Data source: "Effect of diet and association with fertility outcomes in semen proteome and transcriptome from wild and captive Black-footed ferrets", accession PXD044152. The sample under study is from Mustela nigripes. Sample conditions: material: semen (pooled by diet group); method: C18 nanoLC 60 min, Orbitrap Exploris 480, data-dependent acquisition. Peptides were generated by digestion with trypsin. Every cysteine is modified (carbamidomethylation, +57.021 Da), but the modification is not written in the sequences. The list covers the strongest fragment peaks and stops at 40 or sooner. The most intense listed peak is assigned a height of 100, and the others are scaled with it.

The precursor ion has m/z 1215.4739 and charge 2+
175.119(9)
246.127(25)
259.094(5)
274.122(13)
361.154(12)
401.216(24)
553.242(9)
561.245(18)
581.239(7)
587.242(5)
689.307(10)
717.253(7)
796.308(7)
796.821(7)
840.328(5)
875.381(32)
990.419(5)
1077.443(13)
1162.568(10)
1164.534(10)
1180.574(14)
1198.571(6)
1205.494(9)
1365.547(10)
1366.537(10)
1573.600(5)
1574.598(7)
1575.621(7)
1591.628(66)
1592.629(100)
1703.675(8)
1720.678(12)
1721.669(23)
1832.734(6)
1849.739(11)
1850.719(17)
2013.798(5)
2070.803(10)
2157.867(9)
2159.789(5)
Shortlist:
- CLSGYEEPECQSDWQCPER (confidence 99%)
Molecular formula: C99H144N28O38S3 | Theoretical neutral mass: 2428.9358 Da | Mass error: -1.1 ppm | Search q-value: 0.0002 | Source protein: Antileukoproteinase (SLPI, M3Z1R4) | Location: 42-60 | Measured neutral mass: 2428.933 Da
Fragment assignments:
175.119(9) y1
246.127(25) a2
259.094(5) int. EE
274.122(13) b2
361.154(12) b3
401.216(24) y3
553.242(9) a5
561.245(18) y4
581.239(7) b5
587.242(5) none
689.307(10) y5
717.253(7) int. PECQSD
796.308(7) y12^2
796.821(7) none
840.328(5) none
875.381(32) y6
990.419(5) y7
1077.443(13) y8
1162.568(10) none
1164.534(10) none
1180.574(14) none
1198.571(6) none
1205.494(9) y9
1365.547(10) y10
1366.537(10) none
1573.600(5) y12-H2O
1574.598(7) y12-NH3
1575.621(7) none
1591.628(66) y12
1592.629(100) y12+i
1703.675(8) y13-NH3
1720.678(12) y13
1721.669(23) y13+i
1832.734(6) none
1849.739(11) y14
1850.719(17) none
2013.798(5) none
2070.803(10) none
2157.867(9) none
2159.789(5) none